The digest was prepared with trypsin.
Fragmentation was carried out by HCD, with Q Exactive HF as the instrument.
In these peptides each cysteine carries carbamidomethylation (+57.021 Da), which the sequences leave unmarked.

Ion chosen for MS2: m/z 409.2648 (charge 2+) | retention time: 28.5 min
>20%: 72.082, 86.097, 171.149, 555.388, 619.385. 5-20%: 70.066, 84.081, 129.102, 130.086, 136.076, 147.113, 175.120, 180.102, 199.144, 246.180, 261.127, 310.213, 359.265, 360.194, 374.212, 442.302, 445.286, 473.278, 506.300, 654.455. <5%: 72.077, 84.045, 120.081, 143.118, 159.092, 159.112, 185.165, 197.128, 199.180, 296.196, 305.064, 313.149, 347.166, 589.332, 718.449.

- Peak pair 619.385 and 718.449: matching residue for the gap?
  gap=99.064; residue=valine (V); residue mass=99.068

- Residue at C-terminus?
  K = lysine.

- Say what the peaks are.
  147.113: y_1+
246.180: y_2+
359.265: y_3+
506.300: y_4+
619.385: y_5+
718.449: y_6+
199.144: b_2+
129.102: y_1-H2O+
130.086: y_1-NH3+
442.302: y_4-CH4SO+
555.388: y_5-CH4SO+
654.455: y_6-CH4SO+
171.149: a_2+
261.127: int IM(ox)
360.194: int VIM(ox)
374.212: int IM(ox)L
473.278: int VIM(ox)L
72.082: Imm-V
84.081: Imm-K-NH3
86.097: Imm-L/I

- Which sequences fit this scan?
  VVIM(ox)LVK [99%]

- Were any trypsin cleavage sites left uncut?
  The peptide contains none.

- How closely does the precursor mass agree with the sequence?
  m/z calculated: 409.2644. Resulting error: +0.9 ppm.